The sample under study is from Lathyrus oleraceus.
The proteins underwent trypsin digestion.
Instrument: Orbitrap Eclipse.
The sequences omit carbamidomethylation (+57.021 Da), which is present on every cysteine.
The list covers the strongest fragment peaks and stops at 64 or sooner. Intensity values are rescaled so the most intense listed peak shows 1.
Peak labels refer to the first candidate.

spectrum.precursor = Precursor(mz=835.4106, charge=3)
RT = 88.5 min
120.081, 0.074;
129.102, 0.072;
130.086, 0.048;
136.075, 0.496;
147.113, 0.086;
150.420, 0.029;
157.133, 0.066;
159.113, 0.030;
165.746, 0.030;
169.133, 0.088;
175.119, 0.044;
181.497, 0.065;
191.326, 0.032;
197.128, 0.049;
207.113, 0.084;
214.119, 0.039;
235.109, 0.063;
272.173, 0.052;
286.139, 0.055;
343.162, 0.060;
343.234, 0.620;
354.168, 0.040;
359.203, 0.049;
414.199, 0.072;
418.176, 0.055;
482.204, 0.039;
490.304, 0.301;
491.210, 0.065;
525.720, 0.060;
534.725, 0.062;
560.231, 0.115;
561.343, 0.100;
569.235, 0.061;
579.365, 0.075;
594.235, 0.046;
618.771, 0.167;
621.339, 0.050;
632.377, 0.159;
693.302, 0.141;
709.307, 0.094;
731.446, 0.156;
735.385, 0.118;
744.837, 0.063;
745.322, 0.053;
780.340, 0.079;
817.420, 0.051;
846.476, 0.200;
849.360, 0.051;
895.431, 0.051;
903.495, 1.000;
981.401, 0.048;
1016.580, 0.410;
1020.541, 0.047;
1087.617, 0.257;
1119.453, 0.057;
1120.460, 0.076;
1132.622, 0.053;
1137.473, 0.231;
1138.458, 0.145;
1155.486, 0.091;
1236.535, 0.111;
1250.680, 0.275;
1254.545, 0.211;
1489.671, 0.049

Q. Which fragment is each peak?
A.
y1 147.113
y3 343.234
y4 490.304
y5 561.343
y6 632.377
y7 731.446
y8 846.476
y9 903.495
y10 1016.580
y11 1087.617
y12 1250.680
b2 214.119
b4 418.176
b6 693.302
b7 780.340
b11 1155.486
b12 1254.545
y1-H2O 129.102
y1-NH3 130.086
b8-H2O 849.360
b11-H2O 1137.473
b11-NH3 1138.458
b12-H2O 1236.535
int(PV-CO) 169.133
int(PV) 197.128
int(YA-CO) 207.113
int(YA) 235.109
int(IGD) 286.139
int(GDVA) 343.162
immonium F 120.081
immonium Y 136.075

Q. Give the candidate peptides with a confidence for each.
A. VNGM[Oxidation]FQSSNSSVYAIGDVAAFPVK
ID confidence: very high, 99%
Could also be: none

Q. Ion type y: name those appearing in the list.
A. y1, y3, y4, y5, y6, y7, y8, y9, y10, y11 and y12.

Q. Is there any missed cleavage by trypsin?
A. Missed sites: 0.

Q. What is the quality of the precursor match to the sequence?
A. Taking 835.4091 as the calculated m/z, the error equals +1.9 ppm.

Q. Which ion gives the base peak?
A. m/z 903.495 = y9; the last 9 residues (GDVAAFPVK), charge 1+.